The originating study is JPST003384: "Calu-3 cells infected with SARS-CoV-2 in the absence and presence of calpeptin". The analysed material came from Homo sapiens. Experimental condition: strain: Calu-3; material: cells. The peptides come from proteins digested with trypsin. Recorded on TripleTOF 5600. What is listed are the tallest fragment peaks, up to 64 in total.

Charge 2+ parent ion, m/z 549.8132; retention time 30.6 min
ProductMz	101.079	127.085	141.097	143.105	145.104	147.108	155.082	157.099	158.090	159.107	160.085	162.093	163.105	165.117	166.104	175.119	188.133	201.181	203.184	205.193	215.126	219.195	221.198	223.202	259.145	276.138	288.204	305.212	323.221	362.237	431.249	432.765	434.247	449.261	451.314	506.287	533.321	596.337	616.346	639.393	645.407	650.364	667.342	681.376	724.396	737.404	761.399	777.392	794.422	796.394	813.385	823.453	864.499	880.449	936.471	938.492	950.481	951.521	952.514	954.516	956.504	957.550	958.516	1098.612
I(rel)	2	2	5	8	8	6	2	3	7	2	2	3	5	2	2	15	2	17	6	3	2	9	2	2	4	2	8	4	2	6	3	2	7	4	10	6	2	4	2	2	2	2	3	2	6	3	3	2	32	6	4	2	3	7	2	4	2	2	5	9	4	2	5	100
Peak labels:
y1 +R 175.119
y5 650.364
y6 +S 737.404
b1 +[iTRAQ8plex]-G 362.237
b2 +S 449.261
b3 +F 596.337
b4 +Q 724.396
b5 +V 823.453
y1-NH3 158.090
y2-NH3 259.145
b2-H2O 431.249
cleaved tag 305.212
Likeliest peptide: [iTRAQ8plex]-GSFQVTR
Reliability: 0.90
PTMs: an iTRAQ 8-plex tag on the N-terminus | Elemental formula: C41[13C]7H79N14[15N]O14 | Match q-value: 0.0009 | Source protein: Peroxisomal multifunctional enzyme type 2 (HSD17B4, P51659) | Precursor neutral mass: 1097.612 Da | Order taken from the database: none